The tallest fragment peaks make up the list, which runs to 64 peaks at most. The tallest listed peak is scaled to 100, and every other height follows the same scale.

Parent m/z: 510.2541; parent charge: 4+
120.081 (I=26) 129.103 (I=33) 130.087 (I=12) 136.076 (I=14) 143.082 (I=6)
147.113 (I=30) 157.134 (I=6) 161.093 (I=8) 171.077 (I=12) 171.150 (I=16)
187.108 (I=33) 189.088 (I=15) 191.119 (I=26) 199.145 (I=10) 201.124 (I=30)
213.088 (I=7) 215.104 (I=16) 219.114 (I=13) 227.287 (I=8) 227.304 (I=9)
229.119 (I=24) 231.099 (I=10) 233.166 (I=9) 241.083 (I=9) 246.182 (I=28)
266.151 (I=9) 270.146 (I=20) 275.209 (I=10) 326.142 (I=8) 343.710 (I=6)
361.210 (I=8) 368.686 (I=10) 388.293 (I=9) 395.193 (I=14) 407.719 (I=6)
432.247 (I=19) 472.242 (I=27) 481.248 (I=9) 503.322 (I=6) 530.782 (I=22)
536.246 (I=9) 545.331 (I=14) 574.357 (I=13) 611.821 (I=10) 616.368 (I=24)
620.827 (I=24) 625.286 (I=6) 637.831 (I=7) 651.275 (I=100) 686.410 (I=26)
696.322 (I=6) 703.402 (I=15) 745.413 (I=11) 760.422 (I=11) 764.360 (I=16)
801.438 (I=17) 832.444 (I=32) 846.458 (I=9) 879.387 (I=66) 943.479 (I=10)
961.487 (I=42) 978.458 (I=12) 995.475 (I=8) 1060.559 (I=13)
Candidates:
  YRSEDLDVVEEEADLKK, very strong, 99%
Modifications: none | Monoisotopic mass: 2036.9902 Da | Error: -1.4 ppm | Bonds covered: 13 of 16 | Observed mass: 2036.987 Da | Residues whose order the peaks leave open: Y1-E4
Interpreted peaks: y1 +K (147.113), y2 +K (275.209), y3 +L (388.293), y4 +D (503.322), y5 +A (574.357), y6 +E (703.402), y7 +E (832.444), y8 +E (961.487), y8^2 (481.248), y9 +V (1060.559), y9^2 (530.782), y11^2 +DV (637.831), b4 (536.246), b5 +D (651.275), b5^2 (326.142), b6 +L (764.360), b7 +D (879.387), b8 +V (978.458), y1-18 (129.103), y1-17 (130.087), y7-18^2 (407.719), y8-18 (943.479), y8-18^2 (472.242), internal-VV-28 (171.150), internal-DV-28 (187.108), internal-VV (199.145), internal-DL-28 (201.124), internal-DV (215.104), internal-DL (229.119), imm(Y) (136.076)

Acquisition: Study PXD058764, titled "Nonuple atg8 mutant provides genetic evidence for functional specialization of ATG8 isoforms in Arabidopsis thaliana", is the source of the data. Material from Arabidopsis thaliana was analysed. Recorded for this sample: strain: Col-0; material: seedlings, 7-day-old; extract: streptavidin pull-down of biotinylated proteins, on-bead trypsin digest. Protein cleavage by trypsin. Instrument and fragmentation method: Orbitrap Exploris 480, HCD.